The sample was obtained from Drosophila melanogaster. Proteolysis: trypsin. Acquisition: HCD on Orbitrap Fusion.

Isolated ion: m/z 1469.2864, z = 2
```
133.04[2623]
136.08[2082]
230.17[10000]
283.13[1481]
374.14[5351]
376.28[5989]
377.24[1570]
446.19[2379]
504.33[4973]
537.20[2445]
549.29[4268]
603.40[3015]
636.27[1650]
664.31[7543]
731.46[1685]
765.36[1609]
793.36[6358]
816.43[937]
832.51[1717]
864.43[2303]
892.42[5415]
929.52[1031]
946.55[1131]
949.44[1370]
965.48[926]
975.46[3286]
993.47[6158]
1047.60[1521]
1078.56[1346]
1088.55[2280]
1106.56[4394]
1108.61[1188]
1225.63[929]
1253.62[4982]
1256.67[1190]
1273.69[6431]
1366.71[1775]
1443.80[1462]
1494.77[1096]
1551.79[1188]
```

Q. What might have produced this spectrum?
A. [+229.1629]-FGDDEVTIFIQGLPETNTQVQK[+229.1629]
P(correct): 0.99

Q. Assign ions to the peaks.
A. whole tag 230.17 | b4+ 664.31 | y9+ 1273.69 | b5+ 793.36 | b7+ 993.47 | y1+ 376.28 | b6+ 892.42 | b9+ 1253.62 | y2+ 504.33 | b8+ 1106.56 | b3+ 549.29 | b7-H2O+ 975.46 | y3+ 603.40 | int(ETNT) 446.19 | a6+ 864.43 | b8-H2O+ 1088.55 | b10+ 1366.71 | y5+ 832.51 | y4+ 731.46 | a5+ 765.36 | b1+ 377.24 | y7+ 1047.60 | y11+ 1443.80 | a8+ 1078.56 | y9-NH3+ 1256.67 | b12+ 1551.79 | y6+ 946.55 | b11+ 1494.77 | y6-NH3+ 929.52 | a9+ 1225.63 | a7+ 965.48

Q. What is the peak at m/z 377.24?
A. It is b1+ at m/z 377.24: the first residue (F), charge 1+.

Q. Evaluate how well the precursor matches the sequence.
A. From the calculated m/z, 1469.2841, an error of +1.5 ppm follows.